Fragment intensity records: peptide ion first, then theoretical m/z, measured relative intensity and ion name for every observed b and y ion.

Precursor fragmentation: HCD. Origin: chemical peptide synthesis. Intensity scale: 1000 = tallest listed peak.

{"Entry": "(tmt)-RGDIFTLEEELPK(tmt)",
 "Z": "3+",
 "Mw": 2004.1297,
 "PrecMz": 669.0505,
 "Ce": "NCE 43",
 "masses": [193.639, 222.150, 237.168, 279.664, 336.206, 376.276, 386.271, 409.740, 443.293, 460.264, 473.328, 516.806, 558.320, 581.327, 586.413, 645.848, 671.404, 715.455, 818.472, 844.498, 919.520, 973.540, 1032.604, 1161.646, 1290.689],
 "heights": [10, 20, 100, 830, 90, 550, 100, 170, 20, 210, 1000, 100, 310, 120, 60, 40, 100, 20, 100, 30, 90, 10, 30, 50, 30],
 "label": ["b1^2+", "b2^2+", "y2^2+", "b3^2+", "b4^2+", "y1", "b1", "b5^2+", "b2", "b6^2+", "y2", "b7^2+", "b3", "b8^2+", "y3", "b9^2+", "b4", "y4", "b5", "y5", "b6", "y6", "b7", "b8", "b9"]}

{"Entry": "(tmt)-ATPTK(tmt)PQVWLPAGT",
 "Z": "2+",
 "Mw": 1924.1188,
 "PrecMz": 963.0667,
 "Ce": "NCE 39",
 "masses": [120.066, 177.087, 248.124, 301.207, 345.177, 402.255, 458.261, 591.866, 600.355, 641.400, 734.440, 790.982, 875.027, 957.613, 1182.725, 1281.793, 1467.872],
 "heights": [10, 10, 20, 250, 350, 310, 50, 1000, 60, 990, 600, 240, 10, 180, 70, 80, 30],
 "label": ["y1", "y2", "y3", "b1", "y4", "b2", "y5", "b7^2+", "b4", "b8^2+", "b9^2+", "b10^2+", "b12^2+", "b5", "b7", "b8", "b9"]}

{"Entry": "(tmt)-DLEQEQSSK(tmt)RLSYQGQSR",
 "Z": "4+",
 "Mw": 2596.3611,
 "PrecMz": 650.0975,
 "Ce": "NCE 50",
 "masses": [175.119, 262.151, 345.197, 390.210, 447.231, 458.281, 575.290, 587.324, 715.382, 738.353, 752.406, 825.385, 844.425, 938.469, 972.484],
 "heights": [400, 90, 1000, 20, 120, 410, 60, 380, 120, 40, 10, 70, 60, 50, 20],
 "label": ["y1", "y2", "b1", "y3", "y4", "b2", "y5", "b3", "b4", "y6", "b9^2+", "y7", "b5", "y8", "b6"]}

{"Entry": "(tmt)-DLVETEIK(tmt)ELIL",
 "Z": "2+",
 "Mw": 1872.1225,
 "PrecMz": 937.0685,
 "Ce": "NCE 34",
 "masses": [245.186, 345.197, 458.281, 487.313, 557.350, 686.392, 693.916, 758.437, 787.440, 814.979, 844.570, 871.521, 916.482, 957.655, 1029.567, 1086.697, 1187.745, 1316.787, 1415.856, 1528.940],
 "heights": [10, 470, 330, 20, 270, 190, 280, 950, 70, 1000, 110, 700, 200, 70, 100, 40, 80, 90, 50, 40],
 "label": ["y2", "b1", "b2", "y4", "b3", "b4", "b8^2+", "b9^2+", "b5", "b10^2+", "y5", "b11^2+", "b6", "y6", "b7", "y7", "y8", "y9", "y10", "y11"]}

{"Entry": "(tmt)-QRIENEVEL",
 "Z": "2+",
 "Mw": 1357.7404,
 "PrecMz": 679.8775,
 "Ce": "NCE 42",
 "masses": [132.102, 261.145, 358.229, 360.213, 378.732, 435.753, 500.275, 514.330, 549.809, 614.330, 627.414, 756.457, 845.425, 870.500, 999.542, 1001.526, 1098.610, 1227.653],
 "heights": [170, 20, 110, 10, 250, 310, 1000, 60, 160, 140, 10, 60, 20, 80, 160, 30, 20, 20],
 "label": ["y1", "y2", "b1", "y3", "b4^2+", "b5^2+", "b6^2+", "b2", "b7^2+", "b8^2+", "b3", "b4", "y7", "b5", "b6", "y8", "b7", "b8"]}

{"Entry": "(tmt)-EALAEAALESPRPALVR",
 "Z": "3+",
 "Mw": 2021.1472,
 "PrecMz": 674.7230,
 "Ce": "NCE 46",
 "masses": [175.119, 274.187, 278.184, 359.213, 387.271, 404.761, 430.250, 448.277, 458.309, 543.334, 555.361, 569.341, 604.859, 614.371, 640.378, 734.404, 743.414, 808.515, 814.451, 818.449, 832.478, 885.488, 895.547, 998.572, 1024.590, 1127.615],
 "heights": [1000, 70, 20, 570, 50, 60, 670, 120, 40, 650, 430, 10, 10, 570, 40, 20, 620, 20, 300, 10, 10, 160, 10, 20, 10, 10],
 "label": ["y1", "y2", "y5^2+", "b1", "y3", "y7^2+", "b2", "y8^2+", "y4", "b3", "y5", "y10^2+", "y11^2+", "b4", "y12^2+", "b12^2+", "b5", "y7", "b6", "b14^2+", "y16^2+", "b7", "y8", "b8", "y9", "b9"]}

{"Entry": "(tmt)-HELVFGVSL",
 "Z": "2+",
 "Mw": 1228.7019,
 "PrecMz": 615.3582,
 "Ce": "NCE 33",
 "masses": [110.071, 132.102, 219.134, 318.202, 354.716, 367.229, 428.250, 456.761, 496.272, 506.295, 522.292, 549.811, 609.356, 708.424, 855.493, 912.514, 1011.582, 1098.615],
 "heights": [10, 140, 750, 30, 390, 70, 220, 1000, 250, 50, 30, 50, 590, 680, 210, 720, 200, 10],
 "label": ["Imm-H", "y1", "y2", "y3", "b4^2+", "b1", "b5^2+", "b6^2+", "b2", "b7^2+", "y5", "b8^2+", "b3", "b4", "b5", "b6", "b7", "b8"]}

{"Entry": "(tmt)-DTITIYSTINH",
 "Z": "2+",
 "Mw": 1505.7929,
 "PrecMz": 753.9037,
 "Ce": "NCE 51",
 "masses": [156.077, 270.120, 345.197, 446.245, 559.329, 660.377, 773.461, 936.524],
 "heights": [800, 90, 670, 1000, 750, 930, 160, 40],
 "label": ["y1", "y2", "b1", "b2", "b3", "b4", "b5", "b6"]}

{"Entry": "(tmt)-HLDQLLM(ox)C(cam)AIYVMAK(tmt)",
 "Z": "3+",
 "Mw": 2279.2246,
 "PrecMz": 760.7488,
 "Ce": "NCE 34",
 "masses": [289.680, 362.203, 367.229, 376.276, 418.745, 447.313, 475.287, 480.313, 548.805, 578.353, 595.340, 628.820, 664.339, 677.422, 720.881, 723.399, 802.412, 836.483, 840.485, 949.567, 953.569, 1024.606, 1096.602, 1184.637, 1327.670],
 "heights": [10, 170, 30, 470, 410, 620, 360, 50, 660, 1000, 110, 460, 580, 650, 230, 160, 40, 270, 770, 290, 220, 50, 90, 40, 30],
 "label": ["y3^2+", "b4^2+", "b1", "y1", "b5^2+", "y2", "b6^2+", "b2", "b7^2+", "y3", "b3", "b8^2+", "b9^2+", "y4", "b10^2+", "b4", "b11^2+", "b5", "y5", "b6", "y6", "y7", "b7", "y8", "b9"]}

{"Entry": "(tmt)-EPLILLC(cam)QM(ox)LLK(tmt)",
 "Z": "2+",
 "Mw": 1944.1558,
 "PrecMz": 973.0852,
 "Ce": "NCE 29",
 "masses": [359.213, 376.276, 489.360, 569.350, 602.444, 682.434, 793.982, 795.518, 877.538, 908.602, 1037.568, 1068.632, 1150.653, 1263.737, 1586.958],
 "heights": [1000, 750, 250, 333, 167, 500, 333, 417, 250, 250, 250, 250, 250, 250, 333],
 "label": ["b1", "y1", "y2", "b3", "y3", "b4", "y11^2+", "b5", "y5", "b6", "y6", "b7", "y7", "y8", "y11"]}

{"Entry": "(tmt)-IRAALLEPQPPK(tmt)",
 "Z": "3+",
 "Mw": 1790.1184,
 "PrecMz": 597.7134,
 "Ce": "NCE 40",
 "masses": [237.168, 250.181, 285.694, 321.218, 343.254, 376.276, 377.760, 398.250, 434.303, 473.328, 498.824, 547.350, 570.381, 611.379, 641.430, 698.440, 754.514, 795.493, 867.598, 996.640, 1093.693, 1221.752],
 "heights": [140, 30, 290, 70, 30, 850, 170, 10, 230, 1000, 500, 300, 840, 90, 60, 10, 190, 50, 160, 400, 20, 70],
 "label": ["y2^2+", "b2^2+", "y3^2+", "b4^2+", "b1", "y1", "b5^2+", "y5^2+", "b6^2+", "y2", "b7^2+", "b8^2+", "y3", "b9^2+", "b4", "y4", "b5", "y5", "b6", "b7", "b8", "b9"]}

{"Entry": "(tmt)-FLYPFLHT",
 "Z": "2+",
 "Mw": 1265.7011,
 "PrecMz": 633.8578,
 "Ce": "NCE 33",
 "masses": [257.124, 370.208, 377.239, 490.323, 574.329, 614.330, 653.386, 897.507, 1010.591],
 "heights": [680, 110, 100, 250, 130, 50, 950, 1000, 910],
 "label": ["y2", "y3", "b1", "b2", "b7^2+", "y5", "b3", "b5", "b6"]}